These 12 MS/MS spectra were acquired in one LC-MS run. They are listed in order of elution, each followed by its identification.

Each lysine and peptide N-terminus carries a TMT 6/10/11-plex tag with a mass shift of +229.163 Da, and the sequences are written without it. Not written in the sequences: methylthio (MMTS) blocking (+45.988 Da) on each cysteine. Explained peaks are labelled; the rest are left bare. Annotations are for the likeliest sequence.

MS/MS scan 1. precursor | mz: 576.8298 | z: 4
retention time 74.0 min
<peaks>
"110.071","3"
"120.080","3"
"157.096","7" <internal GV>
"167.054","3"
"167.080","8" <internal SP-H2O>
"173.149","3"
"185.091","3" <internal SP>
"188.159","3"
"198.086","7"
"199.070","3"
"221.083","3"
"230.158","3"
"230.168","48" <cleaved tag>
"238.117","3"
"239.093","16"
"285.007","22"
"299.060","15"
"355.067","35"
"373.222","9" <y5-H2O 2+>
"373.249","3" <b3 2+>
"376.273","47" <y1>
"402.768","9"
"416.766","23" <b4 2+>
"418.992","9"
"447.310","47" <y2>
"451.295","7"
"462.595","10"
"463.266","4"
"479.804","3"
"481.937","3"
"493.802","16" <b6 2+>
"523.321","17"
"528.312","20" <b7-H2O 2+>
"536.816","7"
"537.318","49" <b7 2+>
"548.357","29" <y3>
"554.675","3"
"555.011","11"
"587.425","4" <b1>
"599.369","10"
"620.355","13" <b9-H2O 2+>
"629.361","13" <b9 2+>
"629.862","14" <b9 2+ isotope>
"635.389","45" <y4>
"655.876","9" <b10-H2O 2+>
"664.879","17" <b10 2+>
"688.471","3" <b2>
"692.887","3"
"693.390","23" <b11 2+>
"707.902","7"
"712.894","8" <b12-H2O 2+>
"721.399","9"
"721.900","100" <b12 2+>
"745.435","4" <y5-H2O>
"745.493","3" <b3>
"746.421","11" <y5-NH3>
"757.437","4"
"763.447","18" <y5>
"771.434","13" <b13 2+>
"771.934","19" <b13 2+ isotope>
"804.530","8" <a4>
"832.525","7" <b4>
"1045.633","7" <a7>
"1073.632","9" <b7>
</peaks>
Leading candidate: KTGSPGSPSAGGVQSTAK
P(correct): 99%
Explained intensity: 73%
Neutral mass: 2303.290 Da
Order not shown by the fragments: P5-G6, P8-S9

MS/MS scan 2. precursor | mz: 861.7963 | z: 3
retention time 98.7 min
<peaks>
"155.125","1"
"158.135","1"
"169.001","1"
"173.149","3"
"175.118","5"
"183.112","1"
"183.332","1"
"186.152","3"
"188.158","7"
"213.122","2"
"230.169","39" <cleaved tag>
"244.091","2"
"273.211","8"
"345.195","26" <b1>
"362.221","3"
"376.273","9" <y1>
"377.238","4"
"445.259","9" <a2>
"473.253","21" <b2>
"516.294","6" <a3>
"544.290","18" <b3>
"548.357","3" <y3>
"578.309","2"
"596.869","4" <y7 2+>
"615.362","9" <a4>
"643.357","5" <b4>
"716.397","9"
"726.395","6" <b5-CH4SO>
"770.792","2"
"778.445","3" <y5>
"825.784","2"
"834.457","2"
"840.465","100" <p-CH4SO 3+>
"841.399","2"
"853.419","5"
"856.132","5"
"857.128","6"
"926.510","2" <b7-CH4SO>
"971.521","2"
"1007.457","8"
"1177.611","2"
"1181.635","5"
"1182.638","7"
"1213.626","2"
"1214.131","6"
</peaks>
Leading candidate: DQAVM(ox)ISGESGAGKTEATK
P(correct): 90%
Explained intensity: 70%
Neutral mass: 2582.367 Da
Order not shown by the fragments: M5-A12, G13-K14, T15-E16, A17-T18

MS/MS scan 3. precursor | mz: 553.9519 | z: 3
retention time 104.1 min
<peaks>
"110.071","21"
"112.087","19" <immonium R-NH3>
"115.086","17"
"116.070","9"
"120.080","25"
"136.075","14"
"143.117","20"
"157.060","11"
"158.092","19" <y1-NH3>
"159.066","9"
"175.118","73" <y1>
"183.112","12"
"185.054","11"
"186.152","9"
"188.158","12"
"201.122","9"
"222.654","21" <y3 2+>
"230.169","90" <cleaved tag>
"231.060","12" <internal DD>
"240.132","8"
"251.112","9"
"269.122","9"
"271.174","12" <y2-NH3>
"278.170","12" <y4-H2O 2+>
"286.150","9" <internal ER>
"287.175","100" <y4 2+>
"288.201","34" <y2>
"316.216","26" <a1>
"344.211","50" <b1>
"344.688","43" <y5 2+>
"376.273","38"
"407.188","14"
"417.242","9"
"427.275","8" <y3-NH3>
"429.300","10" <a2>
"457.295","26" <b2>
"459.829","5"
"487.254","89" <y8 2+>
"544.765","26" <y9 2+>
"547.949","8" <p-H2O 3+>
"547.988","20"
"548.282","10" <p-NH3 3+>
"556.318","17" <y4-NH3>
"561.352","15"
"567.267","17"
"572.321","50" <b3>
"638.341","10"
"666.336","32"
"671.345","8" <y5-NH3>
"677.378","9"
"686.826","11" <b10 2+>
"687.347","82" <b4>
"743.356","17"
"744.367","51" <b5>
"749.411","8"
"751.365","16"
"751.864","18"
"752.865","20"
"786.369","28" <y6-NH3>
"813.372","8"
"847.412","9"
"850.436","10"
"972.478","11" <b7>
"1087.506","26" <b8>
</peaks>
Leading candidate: NLDDGIDDERLR
P(correct): 99%
Explained intensity: 67%
Neutral mass: 1658.834 Da
Order not shown by the fragments: I6-D7

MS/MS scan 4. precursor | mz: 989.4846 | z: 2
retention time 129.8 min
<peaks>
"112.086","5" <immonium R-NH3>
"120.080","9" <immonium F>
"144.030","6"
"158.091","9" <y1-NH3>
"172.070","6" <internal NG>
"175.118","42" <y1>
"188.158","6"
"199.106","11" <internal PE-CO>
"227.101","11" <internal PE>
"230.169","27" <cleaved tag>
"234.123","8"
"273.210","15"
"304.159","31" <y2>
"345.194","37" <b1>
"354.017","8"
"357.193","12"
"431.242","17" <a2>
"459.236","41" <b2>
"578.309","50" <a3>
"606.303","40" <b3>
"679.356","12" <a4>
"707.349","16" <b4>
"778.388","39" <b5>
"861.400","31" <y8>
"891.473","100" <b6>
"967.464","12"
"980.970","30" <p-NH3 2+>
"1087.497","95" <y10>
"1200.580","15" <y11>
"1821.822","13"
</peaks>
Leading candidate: DNFTAIPEGTNGVEER
P(correct): 99%
Explained intensity: 89%
Neutral mass: 1976.955 Da
Order not shown by the fragments: P7-E8, G9-E14

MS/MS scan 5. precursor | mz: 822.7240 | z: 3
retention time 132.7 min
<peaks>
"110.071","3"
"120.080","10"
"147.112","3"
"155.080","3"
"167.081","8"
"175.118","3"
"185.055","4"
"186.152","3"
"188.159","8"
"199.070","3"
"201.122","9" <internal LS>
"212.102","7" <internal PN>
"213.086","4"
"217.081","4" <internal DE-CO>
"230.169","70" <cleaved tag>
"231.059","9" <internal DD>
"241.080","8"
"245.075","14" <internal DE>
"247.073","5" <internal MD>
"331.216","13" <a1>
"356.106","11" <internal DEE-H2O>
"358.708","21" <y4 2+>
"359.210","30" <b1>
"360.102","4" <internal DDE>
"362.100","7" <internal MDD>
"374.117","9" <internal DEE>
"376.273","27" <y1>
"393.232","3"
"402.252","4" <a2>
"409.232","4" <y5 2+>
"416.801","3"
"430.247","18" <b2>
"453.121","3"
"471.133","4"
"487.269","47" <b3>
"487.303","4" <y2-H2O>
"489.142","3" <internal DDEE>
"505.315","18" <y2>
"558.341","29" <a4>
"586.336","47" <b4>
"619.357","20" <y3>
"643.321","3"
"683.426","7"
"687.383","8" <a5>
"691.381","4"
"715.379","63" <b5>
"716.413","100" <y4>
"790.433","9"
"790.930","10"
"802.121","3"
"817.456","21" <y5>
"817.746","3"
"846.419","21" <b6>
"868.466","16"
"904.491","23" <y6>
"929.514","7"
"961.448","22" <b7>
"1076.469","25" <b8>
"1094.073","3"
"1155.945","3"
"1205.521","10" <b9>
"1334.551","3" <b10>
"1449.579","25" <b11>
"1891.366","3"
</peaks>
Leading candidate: EAGVEMDDEEDLSTPNEK
P(correct): 99%
Explained intensity: 84%
Neutral mass: 2465.150 Da
Order not shown by the fragments: none

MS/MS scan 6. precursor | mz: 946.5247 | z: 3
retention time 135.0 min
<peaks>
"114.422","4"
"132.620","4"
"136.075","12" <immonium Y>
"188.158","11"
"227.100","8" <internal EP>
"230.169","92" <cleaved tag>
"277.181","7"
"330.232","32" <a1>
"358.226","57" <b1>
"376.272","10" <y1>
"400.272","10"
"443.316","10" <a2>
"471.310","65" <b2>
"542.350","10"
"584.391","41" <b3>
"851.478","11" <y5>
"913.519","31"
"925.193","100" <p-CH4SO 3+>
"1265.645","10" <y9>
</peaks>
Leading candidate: QLIVGVNKM(ox)DSTEPPYSQK
P(correct): 90%
Explained intensity: 85%
Neutral mass: 2836.552 Da
Order not shown by the fragments: V4-D10, S11-P14, P15-Q18

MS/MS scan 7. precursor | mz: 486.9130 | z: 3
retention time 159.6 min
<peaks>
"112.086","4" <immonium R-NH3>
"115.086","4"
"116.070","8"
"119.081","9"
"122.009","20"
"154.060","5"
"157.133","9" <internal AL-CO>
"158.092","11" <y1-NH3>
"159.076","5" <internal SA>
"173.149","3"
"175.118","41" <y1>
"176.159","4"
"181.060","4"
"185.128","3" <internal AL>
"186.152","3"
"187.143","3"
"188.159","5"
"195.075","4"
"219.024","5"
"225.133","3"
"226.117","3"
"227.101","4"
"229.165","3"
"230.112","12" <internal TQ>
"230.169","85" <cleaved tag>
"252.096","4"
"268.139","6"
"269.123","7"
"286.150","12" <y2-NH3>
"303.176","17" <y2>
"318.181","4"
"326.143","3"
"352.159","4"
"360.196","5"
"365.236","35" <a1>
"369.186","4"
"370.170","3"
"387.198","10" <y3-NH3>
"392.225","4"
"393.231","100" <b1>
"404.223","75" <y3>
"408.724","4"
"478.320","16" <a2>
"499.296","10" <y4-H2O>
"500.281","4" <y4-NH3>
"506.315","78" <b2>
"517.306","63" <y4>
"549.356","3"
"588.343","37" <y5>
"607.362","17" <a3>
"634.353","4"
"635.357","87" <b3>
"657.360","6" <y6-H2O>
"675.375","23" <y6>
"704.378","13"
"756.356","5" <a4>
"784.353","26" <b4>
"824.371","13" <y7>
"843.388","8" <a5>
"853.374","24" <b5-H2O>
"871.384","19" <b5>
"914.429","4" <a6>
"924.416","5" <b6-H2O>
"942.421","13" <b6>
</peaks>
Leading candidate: YLECSALTQR
P(correct): 99%
Explained intensity: 84%
Neutral mass: 1457.717 Da
Order not shown by the fragments: none

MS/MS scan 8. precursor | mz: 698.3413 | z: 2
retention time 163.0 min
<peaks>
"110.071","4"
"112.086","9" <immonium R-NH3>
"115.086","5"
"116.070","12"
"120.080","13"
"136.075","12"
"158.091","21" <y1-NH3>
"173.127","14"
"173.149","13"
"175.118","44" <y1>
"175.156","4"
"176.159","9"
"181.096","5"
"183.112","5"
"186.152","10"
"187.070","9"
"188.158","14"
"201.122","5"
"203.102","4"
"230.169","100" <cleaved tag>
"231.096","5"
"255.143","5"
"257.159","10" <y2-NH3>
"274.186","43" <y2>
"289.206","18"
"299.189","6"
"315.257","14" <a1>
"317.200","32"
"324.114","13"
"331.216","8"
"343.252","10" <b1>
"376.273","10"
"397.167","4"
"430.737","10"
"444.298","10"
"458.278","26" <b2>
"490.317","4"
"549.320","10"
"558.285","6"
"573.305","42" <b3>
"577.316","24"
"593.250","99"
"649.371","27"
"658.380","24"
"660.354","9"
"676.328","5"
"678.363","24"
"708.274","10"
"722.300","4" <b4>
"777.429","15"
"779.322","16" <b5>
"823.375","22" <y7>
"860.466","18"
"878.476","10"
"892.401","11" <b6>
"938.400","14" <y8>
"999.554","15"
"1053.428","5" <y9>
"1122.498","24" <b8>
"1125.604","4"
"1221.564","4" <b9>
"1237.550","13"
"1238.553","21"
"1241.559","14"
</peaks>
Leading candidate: LDDCGLTEVR
P(correct): 99%
Explained intensity: 41%
Neutral mass: 1394.668 Da
Order not shown by the fragments: T7-E8

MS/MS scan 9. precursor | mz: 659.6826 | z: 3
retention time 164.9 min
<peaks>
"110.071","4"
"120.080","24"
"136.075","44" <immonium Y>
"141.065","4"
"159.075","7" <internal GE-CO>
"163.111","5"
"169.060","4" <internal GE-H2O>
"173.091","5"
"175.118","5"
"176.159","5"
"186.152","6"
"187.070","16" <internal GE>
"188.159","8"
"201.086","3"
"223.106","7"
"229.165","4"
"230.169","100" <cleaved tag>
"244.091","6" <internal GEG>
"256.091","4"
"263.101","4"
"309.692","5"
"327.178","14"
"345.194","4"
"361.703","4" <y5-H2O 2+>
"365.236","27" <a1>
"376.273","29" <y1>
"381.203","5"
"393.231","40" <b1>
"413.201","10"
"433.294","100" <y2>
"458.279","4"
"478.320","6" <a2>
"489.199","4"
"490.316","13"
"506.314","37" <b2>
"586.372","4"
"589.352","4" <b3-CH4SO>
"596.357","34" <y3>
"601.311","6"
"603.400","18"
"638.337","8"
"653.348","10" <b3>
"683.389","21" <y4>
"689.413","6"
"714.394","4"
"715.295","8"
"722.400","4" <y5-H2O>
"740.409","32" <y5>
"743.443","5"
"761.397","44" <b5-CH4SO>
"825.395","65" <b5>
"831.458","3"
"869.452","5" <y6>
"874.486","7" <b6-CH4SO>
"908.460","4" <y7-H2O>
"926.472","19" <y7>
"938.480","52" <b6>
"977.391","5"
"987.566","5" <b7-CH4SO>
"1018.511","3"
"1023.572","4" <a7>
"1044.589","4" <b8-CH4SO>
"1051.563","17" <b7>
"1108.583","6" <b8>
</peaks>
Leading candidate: YLM(ox)GDLLGEGSYGK
P(correct): 99%
Explained intensity: 78%
Neutral mass: 1976.026 Da
Order not shown by the fragments: G4-D5

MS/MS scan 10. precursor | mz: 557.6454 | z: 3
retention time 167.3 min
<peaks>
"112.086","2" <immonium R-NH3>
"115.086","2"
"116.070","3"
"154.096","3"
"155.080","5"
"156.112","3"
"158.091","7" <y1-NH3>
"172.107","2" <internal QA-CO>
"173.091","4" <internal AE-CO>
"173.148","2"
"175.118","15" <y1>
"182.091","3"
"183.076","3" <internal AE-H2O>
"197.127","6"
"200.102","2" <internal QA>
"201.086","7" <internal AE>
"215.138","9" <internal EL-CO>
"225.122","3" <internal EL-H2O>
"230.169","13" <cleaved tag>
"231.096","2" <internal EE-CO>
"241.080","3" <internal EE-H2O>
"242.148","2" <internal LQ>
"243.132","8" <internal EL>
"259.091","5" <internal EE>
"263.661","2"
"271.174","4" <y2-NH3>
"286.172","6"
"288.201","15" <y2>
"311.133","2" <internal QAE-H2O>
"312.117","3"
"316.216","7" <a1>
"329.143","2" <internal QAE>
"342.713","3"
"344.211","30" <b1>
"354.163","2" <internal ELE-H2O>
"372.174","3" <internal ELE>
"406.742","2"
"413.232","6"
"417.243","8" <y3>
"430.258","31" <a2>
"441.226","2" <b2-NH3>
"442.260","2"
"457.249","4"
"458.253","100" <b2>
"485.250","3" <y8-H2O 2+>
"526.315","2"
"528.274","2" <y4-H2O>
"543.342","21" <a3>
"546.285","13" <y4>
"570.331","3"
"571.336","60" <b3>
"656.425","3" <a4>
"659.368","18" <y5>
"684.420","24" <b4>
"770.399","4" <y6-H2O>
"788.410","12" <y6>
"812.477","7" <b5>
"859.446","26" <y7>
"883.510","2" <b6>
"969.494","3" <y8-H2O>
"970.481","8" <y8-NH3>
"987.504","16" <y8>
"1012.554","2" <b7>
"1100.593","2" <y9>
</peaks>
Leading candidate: NNLLQAELEELR
P(correct): 99%
Explained intensity: 90%
Neutral mass: 1669.914 Da
Order not shown by the fragments: none

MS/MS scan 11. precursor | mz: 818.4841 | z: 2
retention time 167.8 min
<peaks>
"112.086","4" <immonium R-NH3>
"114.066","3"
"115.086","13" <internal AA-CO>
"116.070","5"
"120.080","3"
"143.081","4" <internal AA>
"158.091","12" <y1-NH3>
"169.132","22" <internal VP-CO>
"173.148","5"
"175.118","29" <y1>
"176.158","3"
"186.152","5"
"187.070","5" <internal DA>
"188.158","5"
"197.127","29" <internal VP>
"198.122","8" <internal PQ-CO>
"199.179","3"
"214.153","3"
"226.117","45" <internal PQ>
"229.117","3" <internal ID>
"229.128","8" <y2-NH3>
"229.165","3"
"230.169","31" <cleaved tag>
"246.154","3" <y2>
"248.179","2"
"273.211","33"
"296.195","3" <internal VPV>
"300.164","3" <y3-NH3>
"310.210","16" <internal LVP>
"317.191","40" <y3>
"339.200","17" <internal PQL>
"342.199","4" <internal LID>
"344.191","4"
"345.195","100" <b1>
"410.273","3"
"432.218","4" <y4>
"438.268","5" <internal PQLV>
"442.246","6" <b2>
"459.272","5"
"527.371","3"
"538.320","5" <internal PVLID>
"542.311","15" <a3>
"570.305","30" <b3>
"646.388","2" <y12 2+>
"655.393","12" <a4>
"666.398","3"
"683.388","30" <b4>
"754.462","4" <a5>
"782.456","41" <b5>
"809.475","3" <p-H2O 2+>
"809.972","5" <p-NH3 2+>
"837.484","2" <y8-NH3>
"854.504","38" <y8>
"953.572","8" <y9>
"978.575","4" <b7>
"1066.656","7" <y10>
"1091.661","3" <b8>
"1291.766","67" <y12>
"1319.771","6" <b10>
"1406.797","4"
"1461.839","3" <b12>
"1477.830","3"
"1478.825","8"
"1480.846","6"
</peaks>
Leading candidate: DPQLVPVLIDAAR
P(correct): 99%
Explained intensity: 86%
Organism: Rattus norvegicus
Neutral mass: 1634.954 Da
Order not shown by the fragments: P6-V7

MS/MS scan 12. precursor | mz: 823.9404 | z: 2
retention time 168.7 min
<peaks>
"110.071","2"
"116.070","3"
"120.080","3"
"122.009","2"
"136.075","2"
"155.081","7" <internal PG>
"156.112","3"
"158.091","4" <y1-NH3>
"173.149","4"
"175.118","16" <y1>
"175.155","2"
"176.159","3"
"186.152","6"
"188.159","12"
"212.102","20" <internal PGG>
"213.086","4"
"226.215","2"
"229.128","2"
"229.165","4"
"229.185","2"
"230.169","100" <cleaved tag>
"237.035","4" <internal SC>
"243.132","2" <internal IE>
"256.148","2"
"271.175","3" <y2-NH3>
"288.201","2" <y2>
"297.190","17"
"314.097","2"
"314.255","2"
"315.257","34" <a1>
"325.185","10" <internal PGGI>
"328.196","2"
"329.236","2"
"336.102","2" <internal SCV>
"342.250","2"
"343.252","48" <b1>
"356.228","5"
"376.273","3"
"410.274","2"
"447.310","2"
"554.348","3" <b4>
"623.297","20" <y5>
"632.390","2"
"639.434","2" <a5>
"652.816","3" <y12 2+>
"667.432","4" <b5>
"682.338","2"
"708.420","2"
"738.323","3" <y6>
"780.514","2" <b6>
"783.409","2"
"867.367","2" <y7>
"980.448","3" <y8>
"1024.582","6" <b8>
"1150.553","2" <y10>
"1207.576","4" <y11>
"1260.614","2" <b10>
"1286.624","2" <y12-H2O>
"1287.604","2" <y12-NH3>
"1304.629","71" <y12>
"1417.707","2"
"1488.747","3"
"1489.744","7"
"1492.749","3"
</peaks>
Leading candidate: IPGGIIEDSCVLR
P(correct): 99%
Explained intensity: 76%
Neutral mass: 1645.866 Da
Order not shown by the fragments: S9-C10

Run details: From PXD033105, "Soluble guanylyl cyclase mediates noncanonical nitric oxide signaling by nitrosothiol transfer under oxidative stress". The study's record names Mus musculus and Rattus norvegicus. Proteolysis: trypsin. Analysis was carried out on Q Exactive HF.